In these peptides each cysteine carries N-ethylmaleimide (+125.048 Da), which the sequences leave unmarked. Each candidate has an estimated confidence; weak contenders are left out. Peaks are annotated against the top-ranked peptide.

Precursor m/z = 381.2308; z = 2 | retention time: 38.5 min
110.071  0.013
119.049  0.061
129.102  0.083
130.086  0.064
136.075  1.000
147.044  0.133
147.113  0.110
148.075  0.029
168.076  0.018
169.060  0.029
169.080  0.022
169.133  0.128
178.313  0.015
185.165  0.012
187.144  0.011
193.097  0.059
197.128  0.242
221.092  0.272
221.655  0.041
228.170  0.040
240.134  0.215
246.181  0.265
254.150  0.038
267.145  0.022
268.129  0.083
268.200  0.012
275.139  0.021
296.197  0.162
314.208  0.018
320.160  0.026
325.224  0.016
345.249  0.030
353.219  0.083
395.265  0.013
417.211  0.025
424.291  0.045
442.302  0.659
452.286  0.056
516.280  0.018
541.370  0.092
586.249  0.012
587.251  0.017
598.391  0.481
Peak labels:
m/z 147.113: y1 +K
m/z 246.181: y2 +V
m/z 345.249: y3 +V
m/z 442.302: y4 +P
m/z 221.655: y4²⁺
m/z 541.370: y5 +V
m/z 598.391: y6 +G
m/z 221.092: b2 +YG
m/z 320.160: b3 +V
m/z 417.211: b4 +P
m/z 516.280: b5 +V
m/z 129.102: y1-H2O
m/z 130.086: y1-NH3
m/z 228.170: y2-H2O
m/z 424.291: y4-H2O
m/z 193.097: a2
m/z 169.133: internal VP-CO
m/z 197.128: internal VP
m/z 254.150: internal GVP
m/z 296.197: internal VPV
m/z 353.219: internal GVPV
m/z 395.265: internal VPVV
m/z 136.075: Imm-Y
Assignment: YGVPVVK
Confidence: secure
Alternatives: -
Mods: none
Calculated mass: 760.4483 Da
Error: -1.7 ppm
Matched intensity: 83%
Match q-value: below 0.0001
Observed mass: 760.447 Da
Order not shown by the fragments: none

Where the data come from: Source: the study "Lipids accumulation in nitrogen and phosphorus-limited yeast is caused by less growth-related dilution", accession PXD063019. The study's record names Yarrowia lipolytica and Rhodotorula toruloides. Digestion was done with trypsin. MS/MS fragmentation: HCD.